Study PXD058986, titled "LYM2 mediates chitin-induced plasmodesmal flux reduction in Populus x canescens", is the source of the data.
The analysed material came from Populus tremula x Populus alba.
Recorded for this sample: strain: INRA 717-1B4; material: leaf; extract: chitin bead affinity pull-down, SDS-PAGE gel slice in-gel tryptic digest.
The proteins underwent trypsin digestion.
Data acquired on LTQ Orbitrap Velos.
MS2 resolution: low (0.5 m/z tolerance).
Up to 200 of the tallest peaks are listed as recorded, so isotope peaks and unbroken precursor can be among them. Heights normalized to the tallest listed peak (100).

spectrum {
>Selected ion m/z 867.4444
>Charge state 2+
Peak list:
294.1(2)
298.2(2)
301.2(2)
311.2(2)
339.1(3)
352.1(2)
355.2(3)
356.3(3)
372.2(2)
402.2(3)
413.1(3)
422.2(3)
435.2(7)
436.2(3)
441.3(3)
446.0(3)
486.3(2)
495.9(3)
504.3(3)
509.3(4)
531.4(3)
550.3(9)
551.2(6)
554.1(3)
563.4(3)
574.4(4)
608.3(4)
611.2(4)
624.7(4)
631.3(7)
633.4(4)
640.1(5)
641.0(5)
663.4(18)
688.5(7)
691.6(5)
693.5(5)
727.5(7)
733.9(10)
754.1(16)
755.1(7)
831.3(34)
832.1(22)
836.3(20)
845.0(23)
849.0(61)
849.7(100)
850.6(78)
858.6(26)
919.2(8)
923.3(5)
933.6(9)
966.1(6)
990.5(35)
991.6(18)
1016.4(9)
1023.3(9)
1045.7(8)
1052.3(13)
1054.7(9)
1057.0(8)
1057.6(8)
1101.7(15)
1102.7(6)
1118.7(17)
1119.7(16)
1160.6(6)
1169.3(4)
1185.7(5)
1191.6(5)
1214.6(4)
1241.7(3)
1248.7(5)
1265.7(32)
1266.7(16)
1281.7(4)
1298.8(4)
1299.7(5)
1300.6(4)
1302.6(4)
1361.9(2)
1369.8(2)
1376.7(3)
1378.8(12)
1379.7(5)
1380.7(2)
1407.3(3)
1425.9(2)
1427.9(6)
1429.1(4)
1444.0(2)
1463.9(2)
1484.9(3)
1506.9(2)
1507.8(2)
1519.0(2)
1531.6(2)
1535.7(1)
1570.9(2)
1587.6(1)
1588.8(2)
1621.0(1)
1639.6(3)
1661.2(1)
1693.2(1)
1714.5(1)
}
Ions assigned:
435.2  y5
550.3  y6
663.4  y7
933.6  y10
990.5  y11
495.9  y11++
1118.7  y12
1265.7  y13
633.4  y13++
1378.8  y14
754.1  y16++
356.3  b4
1299.7  b13
1101.7  y12-NH3
1248.7  y13-NH3
727.5  b7-NH3
1054.7  b11-NH3
1281.7  b13-H2O
1425.9  b15-H2O
441.3  a5
858.6  prec-H2O++
991.6  y11 isotope
1102.7  y12-NH3 isotope
1266.7  y13 isotope
1300.6  b13 isotope
1379.7  y14 isotope
Best candidate: LNGALFQGNGVIDGSGSK 99%
PTMs: none; Monoisotopic mass: 1732.8744 Da; Error: -0.1 ppm; Explained intensity: 31%; Cleavages seen: 9 of 17; Protein: Uncharacterized protein (D5086_022643, A0ACC4BG90); Protein positions: 151-168; Residues the ladder does not order: L1-N2, G3-A4, N9-V11, G14-K18